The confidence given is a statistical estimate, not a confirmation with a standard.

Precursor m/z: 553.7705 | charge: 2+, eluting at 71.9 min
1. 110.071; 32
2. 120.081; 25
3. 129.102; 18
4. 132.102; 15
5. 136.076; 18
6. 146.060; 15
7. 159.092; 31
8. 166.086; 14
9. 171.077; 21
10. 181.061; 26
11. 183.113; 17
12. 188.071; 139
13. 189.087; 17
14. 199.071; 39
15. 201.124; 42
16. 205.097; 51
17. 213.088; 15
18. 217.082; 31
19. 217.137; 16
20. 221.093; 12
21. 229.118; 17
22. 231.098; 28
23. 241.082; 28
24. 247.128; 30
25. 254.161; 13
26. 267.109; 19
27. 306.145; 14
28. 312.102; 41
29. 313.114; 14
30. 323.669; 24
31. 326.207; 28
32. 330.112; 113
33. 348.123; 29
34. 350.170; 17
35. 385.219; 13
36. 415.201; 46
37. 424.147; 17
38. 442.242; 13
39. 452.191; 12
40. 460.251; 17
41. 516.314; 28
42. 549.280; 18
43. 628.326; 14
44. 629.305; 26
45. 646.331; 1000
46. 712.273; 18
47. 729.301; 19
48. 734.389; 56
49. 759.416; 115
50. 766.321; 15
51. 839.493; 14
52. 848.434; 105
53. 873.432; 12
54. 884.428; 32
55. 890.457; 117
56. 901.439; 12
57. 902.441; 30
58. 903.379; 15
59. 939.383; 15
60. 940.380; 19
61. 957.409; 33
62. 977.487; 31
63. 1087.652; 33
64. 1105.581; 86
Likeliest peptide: ESMIPRSTW - 99%
Elemental formula: C48H75N13O15S
Theoretical neutral mass: 1105.5226 Da
Share of listed intensity explained: 59%
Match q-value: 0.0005
Source protein: Calmodulin-binding transcription activator 2 (CAMTA2, O94983)
Residues: 689-697
Protein's organism: Homo sapiens
Precursor neutral mass: 1105.526 Da
Peaks accounted for: 205.097 y1 | 306.145 y2 | 549.280 y4 | 646.331 y5 | 323.669 y5^2+ | 759.416 y6 | 890.457 y7 | 977.487 y8 | 217.082 b2 | 348.123 b3 | 902.441 b8 | 628.326 y5-H2O | 629.305 y5-NH3 | 873.432 y7-NH3 | 199.071 b2-H2O | 330.112 b3-H2O | 884.428 b8-H2O | 189.087 a2 | 254.161 int. PR | 442.242 int. PRST | 159.092 immonium W

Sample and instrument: Taxonomy: Homo sapiens. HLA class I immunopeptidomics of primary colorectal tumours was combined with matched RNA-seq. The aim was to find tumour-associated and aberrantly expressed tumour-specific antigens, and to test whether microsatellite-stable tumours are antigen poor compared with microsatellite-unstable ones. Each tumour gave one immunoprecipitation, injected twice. No protease digestion was performed before the peptides were measured. The instrument was Orbitrap Ascend.